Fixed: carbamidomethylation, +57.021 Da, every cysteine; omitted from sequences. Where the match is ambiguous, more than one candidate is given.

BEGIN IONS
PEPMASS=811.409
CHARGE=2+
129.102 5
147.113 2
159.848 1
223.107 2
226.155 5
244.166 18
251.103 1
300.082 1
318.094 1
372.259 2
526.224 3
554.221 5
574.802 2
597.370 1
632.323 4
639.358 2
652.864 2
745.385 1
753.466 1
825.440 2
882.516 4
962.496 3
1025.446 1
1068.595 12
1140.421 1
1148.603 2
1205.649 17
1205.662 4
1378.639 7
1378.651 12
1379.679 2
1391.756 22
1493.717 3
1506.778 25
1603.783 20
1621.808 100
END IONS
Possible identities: {"DN(+0.98)SVHWERPQKPK": 0.98}
Mods: deamidation on N2
Elemental formula: C71H108N22O22
Theoretical neutral mass: 1620.8009 Da
Source protein: Alpha-2-macroglobulin (A2M, P01023)
Assigned peaks: 147.113 is y(1); 244.166 is y(2); 372.259 is y(3); 597.370 is y(5); 753.466 is y(6); 882.516 is y(7); 1068.595 is y(8); 1205.649 is y(9); 652.864 is y(10)++; 1391.756 is y(11); 1506.778 is y(12); 318.094 is b(3); 554.221 is b(5); 1025.446 is b(8); 1378.651 is b(11); 129.102 is y(1)-H2O; 226.155 is y(2)-H2O; 745.385 is y(12)-NH3++; 300.082 is b(3)-H2O; 526.224 is a(5); 1621.808 is precursor

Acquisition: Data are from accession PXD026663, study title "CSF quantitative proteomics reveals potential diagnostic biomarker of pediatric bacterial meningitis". The sample was prepared from Homo sapiens. Recorded for this sample: material: cerebrospinal fluid. Proteins were proteolysed with trypsin. Instrument of acquisition: Q Exactive. Where isotope peaks gave a fragment's charge, it was converted to its singly charged m/z.